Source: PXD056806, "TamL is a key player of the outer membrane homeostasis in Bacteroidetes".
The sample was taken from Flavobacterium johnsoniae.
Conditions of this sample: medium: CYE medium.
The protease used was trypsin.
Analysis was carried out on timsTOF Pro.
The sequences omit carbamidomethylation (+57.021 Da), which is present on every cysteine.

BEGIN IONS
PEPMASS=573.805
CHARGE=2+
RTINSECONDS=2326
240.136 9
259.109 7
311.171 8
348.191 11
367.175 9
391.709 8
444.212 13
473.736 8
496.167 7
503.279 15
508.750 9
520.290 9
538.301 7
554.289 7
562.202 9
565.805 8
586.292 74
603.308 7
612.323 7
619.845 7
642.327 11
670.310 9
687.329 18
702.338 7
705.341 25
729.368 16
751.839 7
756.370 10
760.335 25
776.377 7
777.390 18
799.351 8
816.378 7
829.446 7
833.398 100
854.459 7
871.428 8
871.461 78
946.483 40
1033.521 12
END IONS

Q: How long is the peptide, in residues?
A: Number of residues: 11.

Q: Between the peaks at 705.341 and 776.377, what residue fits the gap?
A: The step is 71.036; alanine (A) has residue mass 71.037 and matches it.

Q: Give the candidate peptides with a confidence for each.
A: ISIGASDLNEK 99%

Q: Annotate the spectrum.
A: [(503.28, "y4"), (508.75, "y10-NH3^2"), (687.33, "y6-H2O"), (705.34, "y6"), (776.38, "y7"), (816.38, "y8-NH3"), (833.40, "y8"), (946.48, "y9"), (1033.52, "y10")]